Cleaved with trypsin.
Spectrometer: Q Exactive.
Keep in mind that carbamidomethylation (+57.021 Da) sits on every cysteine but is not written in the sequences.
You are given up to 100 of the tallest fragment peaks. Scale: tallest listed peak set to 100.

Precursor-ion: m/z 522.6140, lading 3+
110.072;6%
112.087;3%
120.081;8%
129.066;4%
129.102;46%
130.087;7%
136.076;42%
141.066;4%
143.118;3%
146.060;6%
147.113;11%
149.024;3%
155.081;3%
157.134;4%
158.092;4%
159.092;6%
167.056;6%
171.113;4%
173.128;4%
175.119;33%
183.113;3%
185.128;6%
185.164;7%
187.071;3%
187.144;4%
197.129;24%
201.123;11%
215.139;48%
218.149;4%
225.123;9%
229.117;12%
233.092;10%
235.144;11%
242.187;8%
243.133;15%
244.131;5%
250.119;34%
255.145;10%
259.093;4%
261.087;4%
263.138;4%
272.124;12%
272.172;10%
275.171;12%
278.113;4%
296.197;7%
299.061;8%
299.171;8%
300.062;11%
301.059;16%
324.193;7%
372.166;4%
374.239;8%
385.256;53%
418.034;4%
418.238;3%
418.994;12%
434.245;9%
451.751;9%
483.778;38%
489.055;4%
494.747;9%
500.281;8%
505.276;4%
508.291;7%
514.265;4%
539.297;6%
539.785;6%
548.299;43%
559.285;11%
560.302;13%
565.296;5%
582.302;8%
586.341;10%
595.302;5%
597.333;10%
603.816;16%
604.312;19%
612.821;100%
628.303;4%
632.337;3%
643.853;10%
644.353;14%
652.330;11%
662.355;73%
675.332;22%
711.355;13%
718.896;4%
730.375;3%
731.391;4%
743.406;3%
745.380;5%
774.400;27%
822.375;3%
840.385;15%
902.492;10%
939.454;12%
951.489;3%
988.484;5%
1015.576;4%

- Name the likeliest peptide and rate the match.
  ELVEEVRNPDLPR
P(correct): 99%
Lower-ranked matches: -

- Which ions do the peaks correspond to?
  175.12 = y1, 272.17 = y2, 385.26 = y3, 500.28 = y4, 597.33 = y5, 299.17 = y5^2, 434.25 = y7^2, 483.78 = y8^2, 548.30 = y9^2, 612.82 = y10^2, 662.36 = y11^2, 718.90 = y12^2, 243.13 = b2, 158.09 = y1-NH3, 255.15 = y2-NH3, 539.30 = y9-H2O^2, 539.79 = y9-NH3^2, 603.82 = y10-H2O^2, 604.31 = y10-NH3^2, 225.12 = b2-H2O, 324.19 = b3-H2O, 951.49 = b8-H2O, 215.14 = a2, 201.12 = VE-CO internal, 229.12 = VE internal, 259.09 = EE internal, 514.27 = EEVR internal, 112.09 = imm. R-NH3
Probable second peptide in the scan: NYDGVLKVDGEVGAK, 3+, precursor 521.94. Ions: 147.11 = y1, 218.15 = y2, 275.17 = y3, 278.11 = b2, 374.24 = y4, 560.30 = y6, 675.33 = y7, 774.40 = y8, 902.49 = y9, 1015.58 = y10